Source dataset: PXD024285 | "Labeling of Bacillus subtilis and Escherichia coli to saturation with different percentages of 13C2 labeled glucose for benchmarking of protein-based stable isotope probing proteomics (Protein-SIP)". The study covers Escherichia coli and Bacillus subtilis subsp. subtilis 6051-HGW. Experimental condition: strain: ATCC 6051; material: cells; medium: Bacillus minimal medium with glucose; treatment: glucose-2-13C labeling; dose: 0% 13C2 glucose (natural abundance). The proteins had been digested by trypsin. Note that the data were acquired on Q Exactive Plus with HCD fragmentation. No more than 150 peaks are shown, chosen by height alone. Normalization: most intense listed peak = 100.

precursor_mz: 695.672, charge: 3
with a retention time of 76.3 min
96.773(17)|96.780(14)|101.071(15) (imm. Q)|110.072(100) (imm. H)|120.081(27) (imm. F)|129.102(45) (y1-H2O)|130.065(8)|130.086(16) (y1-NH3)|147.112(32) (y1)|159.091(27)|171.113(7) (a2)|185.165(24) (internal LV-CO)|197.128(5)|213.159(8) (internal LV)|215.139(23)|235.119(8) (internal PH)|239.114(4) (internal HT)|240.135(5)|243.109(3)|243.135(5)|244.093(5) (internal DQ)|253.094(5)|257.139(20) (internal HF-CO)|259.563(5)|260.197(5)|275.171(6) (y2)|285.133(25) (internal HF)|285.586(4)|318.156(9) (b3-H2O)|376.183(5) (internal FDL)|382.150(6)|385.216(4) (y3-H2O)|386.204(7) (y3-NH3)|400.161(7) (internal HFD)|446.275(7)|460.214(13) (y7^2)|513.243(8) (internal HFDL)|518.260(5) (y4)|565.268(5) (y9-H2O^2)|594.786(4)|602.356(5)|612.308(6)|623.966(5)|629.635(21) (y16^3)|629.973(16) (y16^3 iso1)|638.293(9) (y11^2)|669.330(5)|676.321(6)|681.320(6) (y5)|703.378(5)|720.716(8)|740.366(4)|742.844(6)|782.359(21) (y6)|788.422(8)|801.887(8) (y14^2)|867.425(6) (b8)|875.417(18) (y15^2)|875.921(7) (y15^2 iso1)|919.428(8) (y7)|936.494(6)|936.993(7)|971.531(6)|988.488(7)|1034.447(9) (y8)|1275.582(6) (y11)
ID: TPHFDLVGAIDHTYDQQK, very strong
Mods: none; Backbone bonds with an ion: 12 of 17; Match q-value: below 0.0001; Protein match: 4-hydroxy-tetrahydrodipicolinate reductase (dapB, P42976); Residues: 28-45; Order not fixed by the main ion series: T1-P2, D5-V7, A9-I10, D15-Q16